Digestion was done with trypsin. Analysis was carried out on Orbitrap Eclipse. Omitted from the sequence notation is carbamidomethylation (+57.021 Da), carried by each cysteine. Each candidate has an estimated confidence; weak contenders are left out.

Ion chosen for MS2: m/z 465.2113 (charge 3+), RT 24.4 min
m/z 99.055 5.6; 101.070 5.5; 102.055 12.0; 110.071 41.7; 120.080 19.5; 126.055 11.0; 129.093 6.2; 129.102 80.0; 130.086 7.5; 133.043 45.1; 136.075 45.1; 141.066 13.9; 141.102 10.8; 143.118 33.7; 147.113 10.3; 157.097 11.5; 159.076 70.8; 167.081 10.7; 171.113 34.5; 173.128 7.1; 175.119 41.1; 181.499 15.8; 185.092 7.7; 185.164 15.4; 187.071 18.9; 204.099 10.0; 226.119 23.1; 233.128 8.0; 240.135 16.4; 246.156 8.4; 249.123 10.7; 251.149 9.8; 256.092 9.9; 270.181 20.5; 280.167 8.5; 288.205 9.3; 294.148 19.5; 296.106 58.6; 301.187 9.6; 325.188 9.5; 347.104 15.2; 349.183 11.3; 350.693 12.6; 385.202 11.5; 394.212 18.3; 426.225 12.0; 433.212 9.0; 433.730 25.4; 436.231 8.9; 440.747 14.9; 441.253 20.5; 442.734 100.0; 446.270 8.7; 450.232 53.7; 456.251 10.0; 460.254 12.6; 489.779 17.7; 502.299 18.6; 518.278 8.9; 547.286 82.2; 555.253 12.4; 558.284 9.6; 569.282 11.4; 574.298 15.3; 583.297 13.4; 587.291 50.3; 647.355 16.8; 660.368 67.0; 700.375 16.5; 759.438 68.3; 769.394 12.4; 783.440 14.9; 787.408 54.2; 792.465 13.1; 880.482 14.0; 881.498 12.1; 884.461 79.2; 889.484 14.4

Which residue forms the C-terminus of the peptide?
Residue: arginine (R).

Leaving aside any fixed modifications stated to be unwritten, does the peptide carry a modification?
No modification to report.

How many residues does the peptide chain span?
A total of 12 residues.

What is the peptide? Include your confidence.
DACYPSLHTSSR, high, 99%

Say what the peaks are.
442.73	y8++
884.46	y8
159.08	a2
787.41	y7
450.23	y4
587.29	y5
133.04	imm C(cam)
136.08	imm Y
110.07	imm H
175.12	y1
433.73	y8-H2O++
294.15	y5++
187.07	b2
394.21	y7++
700.38	y6
347.10	b3
350.69	y6++
769.39	y7-H2O
157.10	int. PS-CO
385.20	y7-H2O++
569.28	y5-H2O
349.18	y3
167.08	int. PS-H2O
251.15	int. LH
433.21	y4-NH3
185.09	int. PS